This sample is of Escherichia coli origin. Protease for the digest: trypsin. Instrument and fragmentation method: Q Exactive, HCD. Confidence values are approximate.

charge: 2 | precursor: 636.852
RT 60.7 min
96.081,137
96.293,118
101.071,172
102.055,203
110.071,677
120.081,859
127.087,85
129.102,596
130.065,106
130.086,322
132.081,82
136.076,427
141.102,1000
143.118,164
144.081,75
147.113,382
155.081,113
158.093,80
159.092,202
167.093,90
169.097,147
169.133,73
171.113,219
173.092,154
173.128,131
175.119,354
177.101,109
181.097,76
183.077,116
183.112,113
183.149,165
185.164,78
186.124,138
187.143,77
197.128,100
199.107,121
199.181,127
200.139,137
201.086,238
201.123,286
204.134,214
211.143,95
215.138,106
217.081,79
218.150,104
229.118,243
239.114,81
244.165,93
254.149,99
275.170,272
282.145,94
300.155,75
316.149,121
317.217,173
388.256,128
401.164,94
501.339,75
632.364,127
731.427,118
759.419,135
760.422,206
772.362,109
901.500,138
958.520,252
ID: [Carbamidomethyl]-KWDLGDILGAK
Chance of being right: 0.75
Runners-up: K[Carbamidomethyl]WDLGDILGAK (0.10)
The doubt is over which residue is modified.
Protein: Lysine--tRNA ligase (lysS, Q8XD57)
Location: 115-125
Species: Escherichia coli
Ions assigned (best match):
129.102  y1-H2O+
147.113  y1+
130.086  y1-NH3+
201.123  y2-NH3+
275.170  y3+
159.092  imm. W
186.124  b1+
901.500  y9+
200.139  y2-H2O+
388.256  y4+
772.362  b6+
218.150  y2+
501.339  y5+